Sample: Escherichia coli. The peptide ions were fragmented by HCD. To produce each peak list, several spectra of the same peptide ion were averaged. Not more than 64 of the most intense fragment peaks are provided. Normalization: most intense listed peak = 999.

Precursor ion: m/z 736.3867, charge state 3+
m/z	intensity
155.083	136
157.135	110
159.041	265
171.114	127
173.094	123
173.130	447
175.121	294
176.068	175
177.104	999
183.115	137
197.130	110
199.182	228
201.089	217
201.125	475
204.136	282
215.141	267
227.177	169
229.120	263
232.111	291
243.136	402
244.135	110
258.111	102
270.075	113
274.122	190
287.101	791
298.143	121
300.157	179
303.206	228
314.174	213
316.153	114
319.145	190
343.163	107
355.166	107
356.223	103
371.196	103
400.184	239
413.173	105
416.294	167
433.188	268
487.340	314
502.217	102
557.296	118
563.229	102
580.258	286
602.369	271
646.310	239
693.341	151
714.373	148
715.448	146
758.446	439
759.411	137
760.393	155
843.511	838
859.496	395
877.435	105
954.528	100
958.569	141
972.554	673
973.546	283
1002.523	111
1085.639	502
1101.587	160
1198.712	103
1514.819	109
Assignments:
- 175.121: y1
- 416.294: y3
- 487.340: y4
- 602.369: y5
- 715.448: y6
- 843.511: y8
- 972.554: y9
- 1085.639: y10
- 1198.712: y11
- 1514.819: y14
- 319.145: b2
- 433.188: b3
- 580.258: b4
- 693.341: b5
- 954.528: y9-H2O
- 563.229: b4-NH3
- 177.104: a1
- 258.111: internal-EGA
- 298.143: internal-DSL-H2O
- 300.157: internal-LEG
- 316.153: internal-DSL
- 343.163: internal-IND
- 356.223: internal-LLE
- 371.196: internal-LEGA
- 973.546: y9 13C
Top candidate: [Carbamidomethyl]-FNNFINDSLLEGAIDALKR
Conf.: very strong, 99%
Mods: carbamidomethylation on the N-terminus; Intensity explained: 44%; Cleavages seen: 13 of 18; Protein match: 6,7-dimethyl-8-ribityllumazine synthase (ribE, P61714); Location: 22-40; Species: Escherichia coli; Order taken from the database: F1-N2, N6-S8, G12-A13, L17-K18